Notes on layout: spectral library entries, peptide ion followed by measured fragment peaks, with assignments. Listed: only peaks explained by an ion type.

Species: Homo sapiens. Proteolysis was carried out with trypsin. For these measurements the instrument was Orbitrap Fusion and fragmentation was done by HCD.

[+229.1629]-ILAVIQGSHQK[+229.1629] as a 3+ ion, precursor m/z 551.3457
185.129	7	int. LA
186.088	7	int. QG
197.102	6	int. SH-CO
225.097	8	int. SH
230.169	97	cleaved tag
242.149	7	int. IQ
315.259	16	a1
321.200	27	y3 2+
343.254	31	b1
376.274	88	y1
448.746	6	y6-NH3 2+
456.337	34	b2
487.306	19	y2-NH3
504.333	67	y2
527.373	93	b3
545.345	10	precursor-H2O 3+
598.451	9	a4
626.441	100	b4
641.395	17	y3
739.525	32	b5
785.442	28	y5
867.585	8	b6
896.486	14	y6-NH3
913.511	8	y6
1011.636	9	b8
1026.576	7	y7
Probability: 99%

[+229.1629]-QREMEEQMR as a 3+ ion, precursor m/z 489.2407
158.091	24	y1-NH3
175.118	100	y1
230.169	36	cleaved tag
257.668	11	b2 2+
289.132	5	y2-NH3
306.158	7	y2
322.187	6	b3 2+
358.229	10	b1
378.707	5	b4-H2O 2+
434.219	16	y3
452.228	10	b5 2+
483.235	5	precursor-H2O 3+
497.300	19	b2-NH3
516.746	23	b6 2+
563.262	23	y4
580.780	15	b7 2+
626.346	28	b3-NH3
646.295	9	b8 2+
674.293	8	y5-H2O
692.307	26	y5
823.338	12	y6
952.376	11	y7
Probability: 99%

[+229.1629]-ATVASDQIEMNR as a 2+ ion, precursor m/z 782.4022
158.092	15	y1-NH3
175.118	56	y1
230.169	100	cleaved tag
244.093	9	int. DQ
272.134	24	y2-NH3
273.212	40	a1
289.161	10	y2
301.206	53	b1
331.124	7	int. SDQ
374.260	12	a2
384.242	7	b2-H2O
402.158	5	int. ASDQ
402.254	50	b2
403.174	11	y3-NH3
420.201	38	y3
473.327	18	a3
501.321	42	b3
532.215	5	y4-NH3
549.240	10	y4
572.359	38	b4
659.390	19	b5
662.331	7	y5
756.405	5	b6-H2O
772.376	12	y6-H2O
773.893	12	precursor-NH3 2+
774.415	66	b6
790.385	83	y6
874.485	10	a7
902.476	61	b7
905.413	9	y7
992.446	18	y8
1015.558	17	b8
1063.478	34	y9
1144.601	21	b9
1162.545	22	y10
1263.597	39	y11
Probability: 99%

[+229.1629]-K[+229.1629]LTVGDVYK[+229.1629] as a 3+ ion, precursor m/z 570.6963
136.076	16	imm. Y
230.170	100	cleaved tag
294.217	14	b1 2+
350.760	17	b2 2+
376.275	47	y1
401.283	52	b3 2+
450.819	10	b4 2+
479.331	5	b5 2+
536.841	91	b6 2+
539.339	39	y2
564.690	5	precursor-H2O 3+
586.374	8	b7 2+
587.426	7	b1
638.406	26	y3
753.434	8	y4
801.557	6	b3
810.457	33	y5
909.520	13	y6
1010.567	10	y7
1072.675	23	b6
1123.654	9	y8
Probability: 99%

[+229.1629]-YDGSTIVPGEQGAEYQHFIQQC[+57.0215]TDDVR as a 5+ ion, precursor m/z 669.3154
120.080	14	imm. F
133.042	9	imm. C(cam)
136.075	18	imm. Y
155.081	29	int. PG
175.118	23	y1
187.071	5	int. GE
230.169	11	cleaved tag
240.097	8	int. EQ-H2O
258.108	6	int. EQ
274.187	100	y2
284.123	29	int. PGE
285.132	10	int. HF
389.214	17	y3
393.233	5	b1
412.181	13	int. PGEQ
469.202	5	int. PGEQG
504.241	12	y4
508.259	15	b2
565.280	10	b3
605.287	24	y5
624.315	5	a4
634.302	13	b4-H2O
652.311	21	b4
725.365	19	a5
735.349	50	b5-H2O
753.360	96	b5
765.318	21	y6
838.450	14	a6
848.432	14	b6-H2O
866.444	63	b6
876.349	8	y7-NH3
893.375	13	y7
965.512	19	b7
983.937	4	y16 2+
1004.408	8	y8-NH3
1021.433	19	y8
1134.516	22	y9
1281.585	19	y10
1418.642	10	y11
Probability: 99%